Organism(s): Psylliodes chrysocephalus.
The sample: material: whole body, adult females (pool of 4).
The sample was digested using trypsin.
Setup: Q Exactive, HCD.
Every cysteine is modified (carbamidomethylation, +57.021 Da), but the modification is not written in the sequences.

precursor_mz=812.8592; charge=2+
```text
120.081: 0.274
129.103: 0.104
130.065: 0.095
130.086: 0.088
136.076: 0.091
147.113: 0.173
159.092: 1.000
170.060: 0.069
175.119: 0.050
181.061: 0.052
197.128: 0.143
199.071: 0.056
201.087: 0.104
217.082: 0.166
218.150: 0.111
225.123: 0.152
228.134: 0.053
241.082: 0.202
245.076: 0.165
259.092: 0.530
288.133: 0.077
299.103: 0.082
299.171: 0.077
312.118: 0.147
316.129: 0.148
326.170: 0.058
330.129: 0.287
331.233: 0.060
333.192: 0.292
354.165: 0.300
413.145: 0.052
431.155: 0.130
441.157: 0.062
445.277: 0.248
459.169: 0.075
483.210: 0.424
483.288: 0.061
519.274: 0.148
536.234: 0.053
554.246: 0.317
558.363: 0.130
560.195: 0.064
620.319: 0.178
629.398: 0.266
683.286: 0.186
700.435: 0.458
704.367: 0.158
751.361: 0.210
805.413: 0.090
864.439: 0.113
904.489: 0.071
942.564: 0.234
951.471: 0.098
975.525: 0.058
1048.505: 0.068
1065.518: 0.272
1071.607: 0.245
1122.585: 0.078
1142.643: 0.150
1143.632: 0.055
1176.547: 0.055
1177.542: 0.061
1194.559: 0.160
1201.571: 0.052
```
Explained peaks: 147.113 [y1 +K], 333.192 [y2 +W], 519.274 [y3 +W], 620.319 [y4 +T], 751.361 [y5 +M], 864.439 [y6 +I], 951.471 [y7 +S], 1065.518 [y8 +N], 1194.559 [y9 +E], 245.076 [b2 +DE], 431.155 [b3 +W], 560.195 [b4 +E], 129.103 [y1-H2O], 130.086 [y1-NH3], 1176.547 [y9-H2O], 1177.542 [y9-NH3], 413.145 [b3-H2O], 217.082 [a2], 159.092 [immonium W]
Assignment: DEWENSIMTWWK (99%)
Chemical formula: C75H101N17O22S | Monoisotopic mass: 1623.7028 Da | Intensity explained: 34% | Backbone bonds with an ion: 10 of 11 | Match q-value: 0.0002 | From protein: Moesin/ezrin/radixin homolog 1 (PSYICH_LOCUS7310, A0A9P0GAJ8) | Residues: 168-179 | Organism: Psylliodes chrysocephalus | Neutral mass: 1623.704 Da | Order not shown by the fragments: D1-E2